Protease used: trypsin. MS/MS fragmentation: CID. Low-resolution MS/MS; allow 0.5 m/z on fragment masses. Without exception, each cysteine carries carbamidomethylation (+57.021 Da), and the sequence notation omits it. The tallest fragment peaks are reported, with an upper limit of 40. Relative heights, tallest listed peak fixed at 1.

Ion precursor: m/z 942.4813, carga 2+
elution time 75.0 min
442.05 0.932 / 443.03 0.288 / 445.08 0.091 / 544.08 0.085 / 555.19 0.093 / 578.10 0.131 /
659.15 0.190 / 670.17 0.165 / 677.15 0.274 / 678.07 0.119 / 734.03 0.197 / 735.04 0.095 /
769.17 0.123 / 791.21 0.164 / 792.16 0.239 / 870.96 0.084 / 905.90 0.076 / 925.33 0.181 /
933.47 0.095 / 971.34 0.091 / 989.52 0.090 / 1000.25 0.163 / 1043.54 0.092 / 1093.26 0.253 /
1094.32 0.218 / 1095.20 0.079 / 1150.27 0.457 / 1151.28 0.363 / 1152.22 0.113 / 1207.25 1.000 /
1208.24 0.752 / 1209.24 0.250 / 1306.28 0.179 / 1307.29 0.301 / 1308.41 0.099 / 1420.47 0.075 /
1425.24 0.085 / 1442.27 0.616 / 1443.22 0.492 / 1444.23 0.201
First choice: DSVYLVGGPYYDIPLGR
Certainty: 0.99
Not ruled out: none
Modifications: none
Formula: C88H130N20O26
Mass error: +0.8 ppm
Explained intensity: 74%
Stretches of unproven order: D1-L5, P9-Y11, P14-R17
Assignments: 442.05 y4, 443.03 y4 iso1, 555.19 y5, 578.10 b5, 659.15 b6-H2O, 670.17 y6, 677.15 b6, 678.07 b6 iso1, 734.03 b7, 735.04 b7 iso1, 791.21 b8, 933.47 parent-H2O++, 1093.26 y9, 1094.32 y9 iso1, 1150.27 y10, 1151.28 y10 iso1, 1207.25 y11, 1208.24 y11 iso1, 1306.28 y12, 1442.27 b13, 1443.22 b13 iso1